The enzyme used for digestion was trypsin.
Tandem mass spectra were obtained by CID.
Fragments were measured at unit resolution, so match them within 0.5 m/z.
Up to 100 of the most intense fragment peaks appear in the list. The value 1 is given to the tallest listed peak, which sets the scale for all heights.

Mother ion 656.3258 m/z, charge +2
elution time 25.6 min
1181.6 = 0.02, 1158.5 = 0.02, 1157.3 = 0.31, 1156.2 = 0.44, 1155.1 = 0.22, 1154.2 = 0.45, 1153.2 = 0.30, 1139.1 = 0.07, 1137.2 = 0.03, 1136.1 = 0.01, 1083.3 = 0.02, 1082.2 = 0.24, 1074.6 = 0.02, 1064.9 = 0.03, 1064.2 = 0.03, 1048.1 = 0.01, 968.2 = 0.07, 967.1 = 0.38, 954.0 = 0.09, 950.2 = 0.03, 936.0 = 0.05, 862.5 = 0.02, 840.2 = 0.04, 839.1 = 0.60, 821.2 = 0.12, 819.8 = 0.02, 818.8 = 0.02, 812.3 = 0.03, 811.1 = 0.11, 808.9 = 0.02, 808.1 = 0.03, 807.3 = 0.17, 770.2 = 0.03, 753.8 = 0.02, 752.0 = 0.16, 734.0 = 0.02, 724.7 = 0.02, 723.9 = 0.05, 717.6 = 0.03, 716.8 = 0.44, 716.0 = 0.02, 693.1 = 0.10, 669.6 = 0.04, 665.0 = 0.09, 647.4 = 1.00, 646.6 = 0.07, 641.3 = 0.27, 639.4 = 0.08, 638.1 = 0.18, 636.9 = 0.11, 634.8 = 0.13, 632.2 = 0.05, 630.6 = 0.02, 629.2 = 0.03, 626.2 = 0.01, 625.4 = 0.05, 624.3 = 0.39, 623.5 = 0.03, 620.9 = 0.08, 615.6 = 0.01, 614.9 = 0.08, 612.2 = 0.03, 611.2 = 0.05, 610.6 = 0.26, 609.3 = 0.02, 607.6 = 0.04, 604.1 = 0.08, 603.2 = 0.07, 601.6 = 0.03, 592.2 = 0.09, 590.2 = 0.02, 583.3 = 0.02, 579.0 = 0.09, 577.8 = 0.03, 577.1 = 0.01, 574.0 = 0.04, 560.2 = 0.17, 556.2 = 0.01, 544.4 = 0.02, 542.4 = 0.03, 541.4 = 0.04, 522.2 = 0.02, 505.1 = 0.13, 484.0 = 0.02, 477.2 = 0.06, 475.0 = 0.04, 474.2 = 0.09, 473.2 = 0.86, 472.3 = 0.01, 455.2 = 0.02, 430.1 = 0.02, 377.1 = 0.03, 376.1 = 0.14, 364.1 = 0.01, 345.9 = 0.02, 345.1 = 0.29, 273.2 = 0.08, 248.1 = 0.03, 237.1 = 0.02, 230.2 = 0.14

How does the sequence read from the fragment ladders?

Since the precursor at m/z 656.3258 has charge 2+, its neutral mass is 1310.637 Da.

For the y series, read from the C-terminus and start from water plus a proton (19.018):
y1 376.1: +357.1 = K(+229.16)
y2 473.2: +97.1 = P
y3 560.2: +87.0 = S
y5 807.3: +247.1 = possibly C(+57.02) + S
y6 967.1: +159.8 = C(+57.02)
From the last y ion to the intact peptide (MH+): 344.5 = D with the terminal +229.16

b ions in order from the N-terminus, measured from a proton (1.007):
b1 345.1: +344.1 = D with the terminal +229.16
b2 505.1: +160.0 = C(+57.02)
b3 665.0: +159.9 = C(+57.02)
b4 752.0: +87.0 = S
b5 839.1: +87.1 = S
Step from the final b ion to the whole peptide (MH+ - H2O): 454.5 = possibly K(+229.16) + P

The assignment is [+229.1629]-DC[+57.0215]C[+57.0215]SSPK[+229.1629], and calculation gives its mass as 1310.636 Da.

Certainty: 0.99
Interpreted peaks:
- 345.1: b1+
- 376.1: y1+
- 377.1: y1+ isotope
- 455.2: y2-H2O+
- 473.2: y2+
- 474.2: y2+ isotope
- 477.2: a2+
- 484.0: y6++
- 505.1: b2+
- 560.2: y3+
- 629.2: y4-H2O+
- 665.0: b3+
- 734.0: b4-H2O+
- 752.0: b4+
- 807.3: y5+
- 808.1: y5+ isotope
- 821.2: b5-H2O+
- 839.1: b5+
- 840.2: b5+ isotope
- 950.2: y6-NH3+
- 967.1: y6+
- 968.2: y6+ isotope